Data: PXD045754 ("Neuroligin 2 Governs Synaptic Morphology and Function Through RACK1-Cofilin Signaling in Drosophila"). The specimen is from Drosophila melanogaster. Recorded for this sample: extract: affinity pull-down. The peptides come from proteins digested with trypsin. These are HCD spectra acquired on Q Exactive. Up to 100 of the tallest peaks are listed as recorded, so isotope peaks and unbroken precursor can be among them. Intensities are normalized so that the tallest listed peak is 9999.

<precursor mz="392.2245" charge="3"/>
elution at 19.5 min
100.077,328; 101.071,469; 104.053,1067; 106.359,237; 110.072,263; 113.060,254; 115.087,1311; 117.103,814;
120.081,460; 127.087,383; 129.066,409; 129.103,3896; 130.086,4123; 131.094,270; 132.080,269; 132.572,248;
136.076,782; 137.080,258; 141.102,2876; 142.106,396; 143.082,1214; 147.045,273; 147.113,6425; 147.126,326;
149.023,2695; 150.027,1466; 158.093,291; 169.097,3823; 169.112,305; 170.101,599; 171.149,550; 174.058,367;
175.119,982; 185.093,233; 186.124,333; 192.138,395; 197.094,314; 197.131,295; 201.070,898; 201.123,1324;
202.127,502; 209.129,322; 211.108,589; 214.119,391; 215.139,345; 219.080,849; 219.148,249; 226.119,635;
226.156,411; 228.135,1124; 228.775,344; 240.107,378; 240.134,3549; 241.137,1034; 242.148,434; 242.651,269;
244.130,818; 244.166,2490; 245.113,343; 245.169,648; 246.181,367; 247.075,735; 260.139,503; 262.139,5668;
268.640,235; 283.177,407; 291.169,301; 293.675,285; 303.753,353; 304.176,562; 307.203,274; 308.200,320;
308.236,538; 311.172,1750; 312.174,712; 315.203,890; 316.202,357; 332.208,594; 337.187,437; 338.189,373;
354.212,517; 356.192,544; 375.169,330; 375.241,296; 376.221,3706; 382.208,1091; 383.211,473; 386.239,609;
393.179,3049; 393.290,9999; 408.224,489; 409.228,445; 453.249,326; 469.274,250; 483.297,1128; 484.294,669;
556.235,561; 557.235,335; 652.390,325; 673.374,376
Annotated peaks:
115.087 → a2
129.103 → y1-H2O
130.086 → y1-NH3
143.082 → b2
147.113 → y1
186.124 → a3
214.119 → b3
226.156 → y2-H2O
240.134 → AAP internal
241.137 → AAP internal M+1
242.148 → y5²⁺
242.651 → y5²⁺ M+1
244.166 → y2
245.169 → y2 M+1
283.177 → a4
311.172 → b4
312.174 → b4 M+1
315.203 → y3
337.187 → APAP internal
354.212 → a5
382.208 → b5
383.211 → b5 M+1
386.239 → y4
408.224 → PAAAP internal
453.249 → b6
483.297 → y5
Sequence: AAAPAAAPAPAAPK, secure, 99%
Modifications: none; Molecular formula: C53H87N15O15; Calculated monoisotopic mass: 1173.6506 Da; Mass error: +0.9 ppm; Share of listed intensity explained: 36%; Backbone bonds with an ion: 10 of 13; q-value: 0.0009; Source protein: Dihydrolipoyllysine-residue succinyltransferase component of 2-oxoglutarate dehydrogenase complex, mitochondrial (Dlst, Q9VGQ1); Species: Drosophila melanogaster; Observed mass: 1173.652 Da